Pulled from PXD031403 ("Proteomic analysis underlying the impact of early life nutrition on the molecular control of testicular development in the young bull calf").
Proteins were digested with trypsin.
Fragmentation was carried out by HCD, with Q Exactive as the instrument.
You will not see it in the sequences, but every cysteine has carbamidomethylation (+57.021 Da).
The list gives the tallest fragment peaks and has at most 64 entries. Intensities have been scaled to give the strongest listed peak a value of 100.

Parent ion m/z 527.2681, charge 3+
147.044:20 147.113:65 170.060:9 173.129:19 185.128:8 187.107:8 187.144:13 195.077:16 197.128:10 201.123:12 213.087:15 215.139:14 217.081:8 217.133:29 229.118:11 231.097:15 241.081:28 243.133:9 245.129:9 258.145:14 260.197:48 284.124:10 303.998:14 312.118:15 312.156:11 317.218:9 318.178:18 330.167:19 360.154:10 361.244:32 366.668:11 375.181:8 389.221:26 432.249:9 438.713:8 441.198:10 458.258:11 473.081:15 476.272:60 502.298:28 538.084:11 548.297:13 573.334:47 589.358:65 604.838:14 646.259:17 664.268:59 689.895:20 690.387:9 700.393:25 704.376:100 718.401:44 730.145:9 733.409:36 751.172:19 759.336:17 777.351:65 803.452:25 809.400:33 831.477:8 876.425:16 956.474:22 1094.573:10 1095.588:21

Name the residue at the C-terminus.
Residue: lysine (K).

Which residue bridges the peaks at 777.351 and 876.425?
Observed difference: 99.074. Matching residue: valine (V). Residue mass: 99.068.

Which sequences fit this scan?
- EHGPENIVMAIAGNK (confidence 99%)

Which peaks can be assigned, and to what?
147.113: y1, 284.124: int GPE, 318.178: y3, 438.713: b8^2, 502.298: y5, 573.334: y6, 646.259: b6-18, 664.268: b6, 704.376: y7, 759.336: b7-18, 777.351: b7, 803.452: y8, 876.425: b8

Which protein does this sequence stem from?
RAB31, member RAS onco family (RAB31, A0AAA9SC02), residues 168 to 182.

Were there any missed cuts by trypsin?
None were missed.